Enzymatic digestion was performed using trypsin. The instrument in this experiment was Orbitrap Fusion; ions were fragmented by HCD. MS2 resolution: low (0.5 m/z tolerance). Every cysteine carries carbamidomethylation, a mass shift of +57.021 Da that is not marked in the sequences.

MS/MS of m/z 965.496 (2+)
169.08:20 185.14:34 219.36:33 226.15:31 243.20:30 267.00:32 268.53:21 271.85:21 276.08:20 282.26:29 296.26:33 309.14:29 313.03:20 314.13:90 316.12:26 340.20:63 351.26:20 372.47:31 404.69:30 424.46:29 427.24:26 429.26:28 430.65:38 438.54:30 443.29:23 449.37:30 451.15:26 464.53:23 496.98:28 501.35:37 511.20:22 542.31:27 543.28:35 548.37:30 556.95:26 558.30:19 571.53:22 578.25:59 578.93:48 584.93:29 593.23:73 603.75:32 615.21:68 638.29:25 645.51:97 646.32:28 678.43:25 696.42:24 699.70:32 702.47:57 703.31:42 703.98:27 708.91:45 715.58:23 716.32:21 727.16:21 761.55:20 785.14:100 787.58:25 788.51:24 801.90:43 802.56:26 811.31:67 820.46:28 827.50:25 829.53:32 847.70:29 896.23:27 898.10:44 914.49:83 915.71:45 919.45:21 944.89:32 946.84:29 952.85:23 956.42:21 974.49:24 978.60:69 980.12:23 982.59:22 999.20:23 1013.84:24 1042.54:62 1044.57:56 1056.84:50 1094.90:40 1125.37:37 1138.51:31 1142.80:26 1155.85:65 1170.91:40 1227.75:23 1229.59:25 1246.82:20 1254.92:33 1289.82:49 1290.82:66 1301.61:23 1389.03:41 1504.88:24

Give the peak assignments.
mz,ion
645.51,y7
314.13,b3
914.49,y10
702.47,y8
1289.82,y13
1389.03,y14
501.35,y5
185.14,b2
296.26,b3-H2O
372.47,y4
646.32,y7 isotope
542.31,b5
427.24,b4
1142.80,y12
956.42,precursor-H2O++

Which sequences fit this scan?
SPEIDVFVELVGGSEGPAK (99%)

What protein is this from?
Homoserine dehydrogenase (KEC54_11305, A0AAX3WKY6), residues 71 to 89; number of other genes with the same peptide: 1.

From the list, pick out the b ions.
b2, b3, b4 and b5.

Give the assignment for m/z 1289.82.
m/z: 1289.82 | Ion: y13 | Description: the last 13 residues (FVELVGGSEGPAK), charge 1+